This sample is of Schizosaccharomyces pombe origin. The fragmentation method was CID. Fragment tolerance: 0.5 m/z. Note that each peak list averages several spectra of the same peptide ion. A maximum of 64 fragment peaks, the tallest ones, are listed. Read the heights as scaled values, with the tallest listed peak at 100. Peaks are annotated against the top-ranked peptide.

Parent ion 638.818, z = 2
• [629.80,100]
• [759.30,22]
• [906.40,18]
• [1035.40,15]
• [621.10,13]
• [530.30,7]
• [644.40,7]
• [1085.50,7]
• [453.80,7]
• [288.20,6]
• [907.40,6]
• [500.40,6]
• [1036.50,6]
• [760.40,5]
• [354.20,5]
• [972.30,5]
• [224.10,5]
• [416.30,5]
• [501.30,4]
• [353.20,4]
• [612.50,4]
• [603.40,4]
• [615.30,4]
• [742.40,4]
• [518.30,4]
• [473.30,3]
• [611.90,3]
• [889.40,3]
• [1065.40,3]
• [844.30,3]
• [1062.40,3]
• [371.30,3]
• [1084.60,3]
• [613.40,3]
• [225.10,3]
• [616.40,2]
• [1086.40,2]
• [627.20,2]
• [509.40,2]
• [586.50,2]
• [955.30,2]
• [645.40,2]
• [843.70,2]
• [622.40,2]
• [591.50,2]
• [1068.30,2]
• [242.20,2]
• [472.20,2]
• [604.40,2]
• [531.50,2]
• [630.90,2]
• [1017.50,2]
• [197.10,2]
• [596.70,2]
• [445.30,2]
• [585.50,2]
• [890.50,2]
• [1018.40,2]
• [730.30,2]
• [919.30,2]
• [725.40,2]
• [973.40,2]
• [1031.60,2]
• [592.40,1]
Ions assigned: 288.20 y2 +LR, 416.30 y3 +Q, 530.30 y4 +N, 644.40 y5 +N, 759.30 y6 +D, 906.40 y7 +F, 453.80 y7(2+), 1035.40 y8 +E, 518.30 b4, 742.40 y6-NH3, 889.40 y7-NH3, 224.10 b2-H2O, 353.20 b3-H2O, 354.20 b3-NH3, 615.30 b5-H2O, 844.30 b7-NH3, 1084.60 b9-H2O, 1085.50 b9-NH3, 629.80 p-H2O(2+), 645.40 y5 13C, 760.40 y6 13C, 890.50 y7-NH3 13C, 907.40 y7 13C, 1036.50 y8 13C, 1086.40 b9-NH3 13C
What it could be:
#1 QLEFDNNQLR, 0.99
Mods: none
Formula: C54H85N17O19
Monoisotopic mass: 1275.6208 Da
Explained intensity: 71%
Cleavages seen: 7 of 9
Source protein: Pyruvate carboxylase (pyr1, Q9UUE1)
Residues: 829-838
Species: Schizosaccharomyces pombe
Order not fixed by the main ion series: Q1-L2, L9-R10